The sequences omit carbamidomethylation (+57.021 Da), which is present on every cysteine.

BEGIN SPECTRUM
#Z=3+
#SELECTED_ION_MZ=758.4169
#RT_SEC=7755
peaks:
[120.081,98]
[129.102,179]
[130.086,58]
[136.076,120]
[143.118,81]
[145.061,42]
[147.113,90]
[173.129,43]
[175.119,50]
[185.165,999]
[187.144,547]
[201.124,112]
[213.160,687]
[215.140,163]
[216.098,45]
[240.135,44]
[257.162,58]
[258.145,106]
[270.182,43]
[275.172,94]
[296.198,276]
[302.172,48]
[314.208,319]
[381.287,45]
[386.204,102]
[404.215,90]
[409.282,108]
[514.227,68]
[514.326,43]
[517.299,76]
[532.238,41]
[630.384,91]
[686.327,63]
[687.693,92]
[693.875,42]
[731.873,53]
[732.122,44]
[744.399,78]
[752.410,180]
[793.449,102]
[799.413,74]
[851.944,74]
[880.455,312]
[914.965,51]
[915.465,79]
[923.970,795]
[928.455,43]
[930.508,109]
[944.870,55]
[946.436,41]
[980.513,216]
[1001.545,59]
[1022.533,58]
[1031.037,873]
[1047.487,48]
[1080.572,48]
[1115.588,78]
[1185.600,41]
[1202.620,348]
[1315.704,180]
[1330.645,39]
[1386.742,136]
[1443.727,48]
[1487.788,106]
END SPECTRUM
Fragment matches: 147.113 -> y1 +K | 275.172 -> y2 +Q | 404.215 -> y3 +E | 517.299 -> y4 +I | 630.384 -> y5 +L | 793.449 -> y6 +Y | 930.508 -> y7 +H | 1001.545 -> y8 +A | 1115.588 -> y9 +N | 1202.620 -> y10 +S | 1315.704 -> y11 +I | 1386.742 -> y12 +A | 693.875 -> y12++ | 1487.788 -> y13 +T | 744.399 -> y13++ | 851.944 -> y15++ +SQ | 880.455 -> y16++ +G | 923.970 -> y17++ +S | 980.513 -> y18++ +I | 1031.037 -> y19++ +T | 687.693 -> y19+++ | 1080.572 -> y20++ +V | 213.160 -> b2 +IV | 314.208 -> b3 +T | 514.326 -> b5 +IS | 129.102 -> y1-H2O | 130.086 -> y1-NH3 | 257.162 -> y2-H2O | 258.145 -> y2-NH3 | 386.204 -> y3-H2O | 1185.600 -> y10-NH3 | 914.965 -> y17-H2O++ | 915.465 -> y17-NH3++ | 1022.533 -> y19-NH3++ | 296.198 -> b3-H2O | 409.282 -> b4-H2O | 185.165 -> a2 | 752.410 -> prec-H2O+++ | 145.061 -> internal SG | 173.129 -> internal VT-CO | 187.144 -> internal TI-CO | 201.124 -> internal VT | 215.140 -> internal TI | 216.098 -> internal SQ | 302.172 -> internal TIS | 136.076 -> imm. Y
Putative peptide: IVTISGSQTAISNAHYLIEQK, 99%
Monoisotopic mass: 2272.2063 Da; Explained intensity: 90%; Bonds covered: 19 of 20; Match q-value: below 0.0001; Precursor neutral mass: 2272.229 Da

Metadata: Sample species: Bombyx mori. The study characterises the N-glycome and N-glycoproteome of the silkworm Bombyx mori larvae and pupae, including virus-susceptible and virus-resistant strains, and finds glucuronylated and phosphorylcholine-modified glycans. The deposited run is a HILIC-enriched tryptic glycopeptide sample used to identify which proteins carry these glycans. Recorded for this sample: extract: HILIC glycopeptide enrichment, trypsin in-solution digest. Proteins were proteolysed with trypsin. Tandem mass spectra were obtained on Q Exactive HF by means of HCD fragmentation.